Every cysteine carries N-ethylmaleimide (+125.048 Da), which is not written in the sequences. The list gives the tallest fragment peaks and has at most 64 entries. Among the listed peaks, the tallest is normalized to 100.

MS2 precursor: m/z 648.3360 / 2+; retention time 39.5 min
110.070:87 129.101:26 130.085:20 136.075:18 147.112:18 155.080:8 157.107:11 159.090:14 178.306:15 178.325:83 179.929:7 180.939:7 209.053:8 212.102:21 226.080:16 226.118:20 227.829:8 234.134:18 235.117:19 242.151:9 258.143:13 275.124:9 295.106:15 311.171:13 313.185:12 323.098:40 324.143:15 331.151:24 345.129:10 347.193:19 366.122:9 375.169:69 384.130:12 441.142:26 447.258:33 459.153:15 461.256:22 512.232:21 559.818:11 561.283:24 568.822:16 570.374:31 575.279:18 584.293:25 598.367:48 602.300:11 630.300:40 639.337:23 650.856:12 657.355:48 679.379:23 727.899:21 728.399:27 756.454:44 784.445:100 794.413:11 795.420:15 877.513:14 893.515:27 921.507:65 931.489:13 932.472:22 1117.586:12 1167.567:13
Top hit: RTAVGIWHCK (90%)
Molecular formula: C58H90N18O14S
Theoretical neutral mass: 1294.6605 Da
Precursor error: -2.3 ppm
Cleavages seen: 4 of 9
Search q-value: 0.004
Protein match: 60S ribosomal protein L37a (FGENESH: predicted gene_2.640, A0A061BBT3)
Taxon: Rhodotorula toruloides
Precursor neutral mass: 1294.657 Da
Order taken from the database: R1-I6
Labelled peaks: 147.11 y1 +K, 375.17 y2 +C, 512.23 y3 +H, 598.37 b6, 784.45 b7 +W, 921.51 b8 +H, 461.26 b8^2+, 575.28 b9^2+ +C, 129.10 y1-H2O, 130.09 y1-NH3, 561.28 y9-H2O^2+, 570.37 a6, 756.45 a7, 893.52 a8, 639.34 precursor-H2O^2+, 110.07 H immonium, 159.09 W immonium

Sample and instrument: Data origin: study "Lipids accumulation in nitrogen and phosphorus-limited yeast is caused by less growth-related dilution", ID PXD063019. The study's record names Yarrowia lipolytica and Rhodotorula toruloides. Conditions of this sample: strain: IFO0880; material: cells; method: label-free data-dependent acquisition, Orbitrap Fusion Lumos. The proteins underwent trypsin digestion. Frag. method: HCD.